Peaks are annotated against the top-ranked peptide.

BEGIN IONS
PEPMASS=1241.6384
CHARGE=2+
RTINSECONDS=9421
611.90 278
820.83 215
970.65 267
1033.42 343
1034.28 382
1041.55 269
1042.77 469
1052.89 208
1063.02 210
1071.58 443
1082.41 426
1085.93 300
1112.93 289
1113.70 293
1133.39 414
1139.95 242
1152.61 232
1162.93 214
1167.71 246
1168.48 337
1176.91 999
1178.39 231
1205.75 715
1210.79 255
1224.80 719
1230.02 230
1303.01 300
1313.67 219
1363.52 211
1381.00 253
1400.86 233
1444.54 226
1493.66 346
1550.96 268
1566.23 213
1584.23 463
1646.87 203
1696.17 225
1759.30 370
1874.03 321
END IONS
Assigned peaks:
1381.00	y12
1696.17	y15
Candidate peptides:
* [Carbamidomethyl]-NIDGSKDISDVTKDVIDILDHL: doubtful
* NIDGSK[Carbamidomethyl]DISDVTKDVIDILDHL: doubtful

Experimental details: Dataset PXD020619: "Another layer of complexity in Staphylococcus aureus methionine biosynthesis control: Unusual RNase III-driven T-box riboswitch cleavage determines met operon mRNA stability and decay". Organism: Staphylococcus aureus subsp. aureus str. Newman. Sample details: strain: Newman; material: cells; medium: chemically defined medium without methionine; treatment: methionine addition after methionine deprivation; dose: 10 mM methionine; time: 60 min after methionine addition; method: Orbitrap Elite, label-free. The peptides come from proteins digested with trypsin. Dissociation method: CID. Expect fragment mass errors of up to 0.5 m/z.